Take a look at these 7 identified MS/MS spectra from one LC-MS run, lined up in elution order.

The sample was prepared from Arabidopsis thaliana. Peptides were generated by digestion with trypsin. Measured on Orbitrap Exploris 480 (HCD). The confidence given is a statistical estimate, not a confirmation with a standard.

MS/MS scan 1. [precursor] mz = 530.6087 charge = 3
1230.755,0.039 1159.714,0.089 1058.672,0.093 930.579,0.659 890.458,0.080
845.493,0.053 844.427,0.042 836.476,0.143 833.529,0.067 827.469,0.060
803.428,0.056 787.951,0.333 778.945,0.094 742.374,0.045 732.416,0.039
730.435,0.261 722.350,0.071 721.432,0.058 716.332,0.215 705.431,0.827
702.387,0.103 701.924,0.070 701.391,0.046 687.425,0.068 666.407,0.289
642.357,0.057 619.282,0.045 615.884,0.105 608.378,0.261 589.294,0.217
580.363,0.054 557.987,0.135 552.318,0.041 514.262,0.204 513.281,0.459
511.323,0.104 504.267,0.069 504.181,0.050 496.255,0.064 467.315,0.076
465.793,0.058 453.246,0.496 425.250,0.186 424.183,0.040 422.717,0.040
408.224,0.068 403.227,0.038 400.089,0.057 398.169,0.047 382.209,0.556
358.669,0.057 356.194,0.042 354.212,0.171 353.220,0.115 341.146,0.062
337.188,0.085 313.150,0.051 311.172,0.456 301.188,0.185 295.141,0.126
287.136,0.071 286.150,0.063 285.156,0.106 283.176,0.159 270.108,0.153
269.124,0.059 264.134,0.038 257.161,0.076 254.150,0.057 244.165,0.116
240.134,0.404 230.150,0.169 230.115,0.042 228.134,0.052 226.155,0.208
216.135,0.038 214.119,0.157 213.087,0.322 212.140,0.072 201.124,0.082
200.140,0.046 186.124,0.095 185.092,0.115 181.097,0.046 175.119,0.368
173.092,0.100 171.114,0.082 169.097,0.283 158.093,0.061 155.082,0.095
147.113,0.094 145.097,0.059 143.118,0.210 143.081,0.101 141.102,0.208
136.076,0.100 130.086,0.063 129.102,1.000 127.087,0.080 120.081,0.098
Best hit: M(ox)PGVFVVKPDGSGQR
Match probability: 90%
Calculated monoisotopic mass: 1588.8032 Da
Bond coverage: 4 of 14
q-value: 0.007
Precursor neutral mass: 1588.804 Da
Identified fragments: [(120.08, "imm F"), (158.09, "y1-NH3"), (175.12, "y1"), (181.10, "b2-CH4SO"), (286.15, "y2-NH3"), (337.19, "b4-CH4SO"), (358.67, "y7²⁺"), (422.72, "y8²⁺"), (619.28, "y6"), (716.33, "y7"), (844.43, "y8")]

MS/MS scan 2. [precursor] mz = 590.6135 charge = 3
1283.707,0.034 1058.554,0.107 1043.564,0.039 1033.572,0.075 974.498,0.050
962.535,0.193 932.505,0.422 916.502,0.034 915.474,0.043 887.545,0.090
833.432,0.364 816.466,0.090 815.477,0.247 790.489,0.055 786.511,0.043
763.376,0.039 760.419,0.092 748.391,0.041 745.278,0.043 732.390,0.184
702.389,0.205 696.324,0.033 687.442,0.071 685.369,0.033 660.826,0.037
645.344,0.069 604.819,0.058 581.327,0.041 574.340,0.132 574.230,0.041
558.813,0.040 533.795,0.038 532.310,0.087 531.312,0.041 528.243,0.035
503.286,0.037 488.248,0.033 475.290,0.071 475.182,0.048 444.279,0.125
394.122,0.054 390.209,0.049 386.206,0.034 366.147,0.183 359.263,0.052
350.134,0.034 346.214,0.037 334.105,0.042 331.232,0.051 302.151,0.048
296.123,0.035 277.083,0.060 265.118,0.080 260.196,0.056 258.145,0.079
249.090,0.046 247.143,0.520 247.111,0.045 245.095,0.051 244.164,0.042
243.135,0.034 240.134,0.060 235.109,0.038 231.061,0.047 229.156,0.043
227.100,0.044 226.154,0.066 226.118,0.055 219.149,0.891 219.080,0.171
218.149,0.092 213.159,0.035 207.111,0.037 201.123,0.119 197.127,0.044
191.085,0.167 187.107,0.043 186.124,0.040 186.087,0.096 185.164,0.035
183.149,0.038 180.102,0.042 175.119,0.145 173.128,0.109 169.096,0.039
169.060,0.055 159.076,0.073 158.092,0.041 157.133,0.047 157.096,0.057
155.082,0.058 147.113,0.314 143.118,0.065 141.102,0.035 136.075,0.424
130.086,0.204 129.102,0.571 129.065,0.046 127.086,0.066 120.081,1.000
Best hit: M(ox)EGVESFDVDIKEQK
Match probability: 99%
Calculated monoisotopic mass: 1768.8189 Da
Bond coverage: 7 of 14
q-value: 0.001
Precursor neutral mass: 1768.819 Da
Identified fragments: [(120.08, "imm F"), (129.10, "y1-H2O"), (130.09, "y1-NH3"), (147.11, "y1"), (249.09, "a2"), (258.15, "y2-NH3"), (277.08, "b2"), (334.11, "b3"), (386.21, "y3-H2O"), (532.31, "y4"), (604.82, "y10²⁺"), (660.83, "y11-NH3²⁺"), (760.42, "y6"), (974.50, "y8")]
Probably co-isolated: FVVTSNGDVLK, 2+, precursor 589.82. Ions: b2 247.14, y2 260.20, b3 346.21, y3 359.26, y5 531.31, y7 732.39, y8 833.43, y9 932.51

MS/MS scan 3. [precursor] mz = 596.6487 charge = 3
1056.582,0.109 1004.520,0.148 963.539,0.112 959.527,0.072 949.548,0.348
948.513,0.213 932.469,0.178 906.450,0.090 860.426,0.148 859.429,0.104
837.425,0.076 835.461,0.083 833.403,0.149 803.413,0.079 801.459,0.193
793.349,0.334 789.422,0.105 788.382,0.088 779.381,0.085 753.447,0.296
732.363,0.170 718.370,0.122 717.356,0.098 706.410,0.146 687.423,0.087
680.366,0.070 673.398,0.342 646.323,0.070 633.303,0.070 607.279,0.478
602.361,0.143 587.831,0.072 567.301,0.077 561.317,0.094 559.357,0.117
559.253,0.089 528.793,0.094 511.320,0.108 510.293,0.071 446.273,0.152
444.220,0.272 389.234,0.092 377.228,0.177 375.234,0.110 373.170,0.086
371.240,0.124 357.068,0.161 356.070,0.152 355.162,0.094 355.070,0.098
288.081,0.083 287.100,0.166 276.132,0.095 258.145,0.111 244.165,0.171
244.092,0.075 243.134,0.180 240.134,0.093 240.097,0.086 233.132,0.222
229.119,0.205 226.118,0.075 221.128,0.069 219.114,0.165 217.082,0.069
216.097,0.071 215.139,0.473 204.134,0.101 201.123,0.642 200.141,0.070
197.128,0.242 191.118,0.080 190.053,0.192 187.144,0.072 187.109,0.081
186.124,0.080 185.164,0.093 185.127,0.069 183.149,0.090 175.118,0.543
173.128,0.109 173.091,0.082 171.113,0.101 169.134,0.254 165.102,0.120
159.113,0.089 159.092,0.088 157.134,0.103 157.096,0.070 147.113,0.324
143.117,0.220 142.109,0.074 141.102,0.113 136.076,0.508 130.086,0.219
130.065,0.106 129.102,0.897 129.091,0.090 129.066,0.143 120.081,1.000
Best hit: KEM(ox)DLVPSGQQLSLAR
Match probability: 90%
Calculated monoisotopic mass: 1786.9247 Da
Bond coverage: 7 of 15
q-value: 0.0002
Precursor neutral mass: 1786.924 Da
Identified fragments: [(175.12, "y1"), (240.13, "b2-H2O"), (258.15, "b2"), (446.27, "y4"), (528.79, "y10²⁺"), (559.36, "y5"), (687.42, "y6"), (732.36, "b6"), (959.53, "y9"), (1056.58, "y10")]

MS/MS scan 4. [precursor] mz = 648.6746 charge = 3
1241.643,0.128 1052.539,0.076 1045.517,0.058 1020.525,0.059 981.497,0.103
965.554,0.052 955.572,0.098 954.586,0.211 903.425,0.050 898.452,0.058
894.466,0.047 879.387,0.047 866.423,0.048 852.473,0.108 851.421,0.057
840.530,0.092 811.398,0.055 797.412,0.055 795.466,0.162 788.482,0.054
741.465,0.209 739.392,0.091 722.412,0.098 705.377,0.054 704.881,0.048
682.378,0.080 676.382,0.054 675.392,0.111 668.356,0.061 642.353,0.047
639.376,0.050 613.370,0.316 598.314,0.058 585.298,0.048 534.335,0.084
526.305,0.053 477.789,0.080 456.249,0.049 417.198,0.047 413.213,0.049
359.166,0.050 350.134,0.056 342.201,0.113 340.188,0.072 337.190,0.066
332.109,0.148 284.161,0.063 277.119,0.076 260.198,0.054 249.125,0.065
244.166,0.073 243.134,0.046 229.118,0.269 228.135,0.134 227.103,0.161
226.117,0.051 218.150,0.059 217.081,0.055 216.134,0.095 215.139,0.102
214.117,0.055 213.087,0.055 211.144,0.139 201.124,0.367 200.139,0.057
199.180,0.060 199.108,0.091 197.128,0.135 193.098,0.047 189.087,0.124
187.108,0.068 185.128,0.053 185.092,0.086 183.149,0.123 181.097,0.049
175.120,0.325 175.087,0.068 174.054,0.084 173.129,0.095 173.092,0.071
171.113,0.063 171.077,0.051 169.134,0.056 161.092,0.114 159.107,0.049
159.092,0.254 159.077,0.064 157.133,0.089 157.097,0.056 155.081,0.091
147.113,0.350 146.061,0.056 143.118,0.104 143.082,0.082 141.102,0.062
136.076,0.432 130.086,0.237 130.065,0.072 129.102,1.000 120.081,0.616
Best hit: TSLWSKPVFTSTEVYAK
Match probability: 99%
Calculated monoisotopic mass: 1943.0040 Da
Bond coverage: 8 of 16
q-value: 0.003
Precursor neutral mass: 1943.002 Da
Identified fragments: [(120.08, "imm F"), (129.10, "y1-H2O"), (130.09, "y1-NH3"), (136.08, "imm Y"), (147.11, "y1"), (159.09, "imm W"), (161.09, "a2"), (171.08, "b2-H2O"), (189.09, "b2"), (200.14, "y2-H2O"), (201.12, "y2-NH3"), (218.15, "y2"), (284.16, "b3-H2O"), (417.20, "int. STEV"), (668.36, "b12²⁺"), (797.41, "y7"), (898.45, "y8"), (1045.52, "y9"), (1241.64, "y11")]

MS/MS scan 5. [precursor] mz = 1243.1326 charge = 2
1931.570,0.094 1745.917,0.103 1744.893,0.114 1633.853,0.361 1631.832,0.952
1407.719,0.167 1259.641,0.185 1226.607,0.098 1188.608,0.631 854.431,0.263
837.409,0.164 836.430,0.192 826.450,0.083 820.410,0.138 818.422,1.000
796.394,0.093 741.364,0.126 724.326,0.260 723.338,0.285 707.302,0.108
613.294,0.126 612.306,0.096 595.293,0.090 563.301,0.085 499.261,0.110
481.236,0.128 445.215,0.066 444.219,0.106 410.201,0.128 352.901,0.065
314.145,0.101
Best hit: EGLQANQLPQFAPSSVPASSTVEK
Match probability: 90%
Calculated monoisotopic mass: 2484.2496 Da
Bond coverage: 7 of 23
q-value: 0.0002
Precursor neutral mass: 2484.251 Da
Identified fragments: [(314.15, "int. QAN"), (410.20, "b4-H2O"), (444.22, "int. PQFA"), (481.24, "b5-H2O"), (563.30, "y5"), (595.29, "b6-H2O"), (613.29, "b6"), (723.34, "b7-H2O"), (724.33, "b7-NH3"), (818.42, "y8"), (836.43, "b8-H2O"), (837.41, "b8-NH3"), (854.43, "b8"), (1188.61, "y12"), (1226.61, "b11"), (1259.64, "y13"), (1631.83, "y16"), (1744.89, "y17")]

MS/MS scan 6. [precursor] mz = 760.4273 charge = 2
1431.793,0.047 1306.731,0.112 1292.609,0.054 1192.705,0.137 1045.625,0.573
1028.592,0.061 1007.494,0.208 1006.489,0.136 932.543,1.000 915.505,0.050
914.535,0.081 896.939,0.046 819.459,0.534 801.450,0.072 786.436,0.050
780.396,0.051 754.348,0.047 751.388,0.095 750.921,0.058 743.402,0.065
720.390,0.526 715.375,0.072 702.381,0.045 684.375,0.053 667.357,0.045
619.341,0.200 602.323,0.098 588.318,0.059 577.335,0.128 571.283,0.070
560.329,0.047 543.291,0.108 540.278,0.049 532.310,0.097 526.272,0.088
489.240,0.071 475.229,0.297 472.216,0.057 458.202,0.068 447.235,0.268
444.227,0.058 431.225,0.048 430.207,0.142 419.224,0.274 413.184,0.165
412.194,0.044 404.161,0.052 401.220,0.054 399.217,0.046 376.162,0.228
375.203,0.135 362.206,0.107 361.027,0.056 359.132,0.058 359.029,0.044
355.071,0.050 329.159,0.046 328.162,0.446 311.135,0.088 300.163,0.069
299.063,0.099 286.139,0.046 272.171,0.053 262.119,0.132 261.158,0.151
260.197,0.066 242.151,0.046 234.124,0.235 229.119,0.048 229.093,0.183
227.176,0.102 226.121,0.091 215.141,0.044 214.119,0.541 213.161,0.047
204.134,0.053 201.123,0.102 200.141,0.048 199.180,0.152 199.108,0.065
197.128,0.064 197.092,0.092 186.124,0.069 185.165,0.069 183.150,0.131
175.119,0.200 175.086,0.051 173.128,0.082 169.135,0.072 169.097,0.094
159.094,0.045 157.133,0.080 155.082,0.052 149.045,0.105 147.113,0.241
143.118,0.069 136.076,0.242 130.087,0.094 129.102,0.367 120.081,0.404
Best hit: VNNFILVTSLGTNK
Match probability: 99%
Calculated monoisotopic mass: 1518.8406 Da
Bond coverage: 12 of 13
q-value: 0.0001
Precursor neutral mass: 1518.840 Da
Identified fragments: [(120.08, "imm F"), (129.10, "y1-H2O"), (130.09, "y1-NH3"), (147.11, "y1"), (173.13, "int. VT-CO"), (185.17, "int. LV-CO"), (186.12, "a2"), (197.09, "b2-NH3"), (199.18, "int. IL-CO"), (201.12, "int. VT"), (213.16, "int. LV"), (214.12, "b2"), (227.18, "int. IL"), (229.09, "int. NN"), (234.12, "int. NF-CO"), (261.16, "y2"), (262.12, "int. NF"), (300.16, "a3"), (311.14, "b3-NH3"), (328.16, "b3"), (362.21, "y3"), (375.20, "int. NFI"), (376.16, "int. NNF"), (401.22, "y4-H2O"), (419.22, "y4"), (447.24, "a4"), (458.20, "b4-NH3"), (475.23, "b4"), (532.31, "y5"), (571.28, "b5-NH3"), (588.32, "b5"), (602.32, "y6-NH3"), (619.34, "y6"), (684.38, "b6-NH3"), (702.38, "y7-H2O"), (720.39, "y7"), (801.45, "y8-H2O"), (819.46, "y8"), (914.54, "y9-H2O"), (915.51, "y9-NH3"), (932.54, "y9"), (1028.59, "y10-NH3"), (1045.63, "y10"), (1192.71, "y11"), (1306.73, "y12")]

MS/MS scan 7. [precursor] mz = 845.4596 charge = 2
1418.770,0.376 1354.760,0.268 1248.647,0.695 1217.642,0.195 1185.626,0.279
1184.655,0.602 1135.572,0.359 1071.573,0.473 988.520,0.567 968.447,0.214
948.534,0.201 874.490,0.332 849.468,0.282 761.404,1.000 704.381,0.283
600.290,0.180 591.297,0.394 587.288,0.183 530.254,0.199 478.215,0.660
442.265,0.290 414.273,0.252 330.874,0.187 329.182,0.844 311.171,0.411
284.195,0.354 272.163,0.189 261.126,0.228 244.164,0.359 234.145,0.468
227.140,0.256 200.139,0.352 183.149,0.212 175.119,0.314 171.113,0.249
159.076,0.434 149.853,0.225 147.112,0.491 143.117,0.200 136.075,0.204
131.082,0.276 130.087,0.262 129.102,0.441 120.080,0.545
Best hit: SAIGILM(ox)NLGLIDESK
Match probability: 99%
Calculated monoisotopic mass: 1688.9019 Da
Bond coverage: 13 of 15
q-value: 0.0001
Precursor neutral mass: 1688.905 Da
Identified fragments: [(129.10, "y1-H2O"), (130.09, "y1-NH3"), (131.08, "a2"), (143.12, "int. IG-CO"), (147.11, "y1"), (159.08, "b2"), (171.11, "int. IG"), (234.15, "y2"), (244.16, "a3"), (261.13, "int. LM(ox)"), (272.16, "b3"), (284.20, "int. IGI"), (311.17, "b4-H2O"), (329.18, "b4"), (414.27, "a5"), (442.27, "b5"), (478.22, "y4"), (591.30, "y5"), (704.38, "y6"), (761.40, "y7"), (874.49, "y8"), (988.52, "y9"), (1071.57, "y10-CH4SO"), (1135.57, "y10"), (1184.66, "y11-CH4SO"), (1248.65, "y11"), (1354.76, "y13-CH4SO"), (1418.77, "y13")]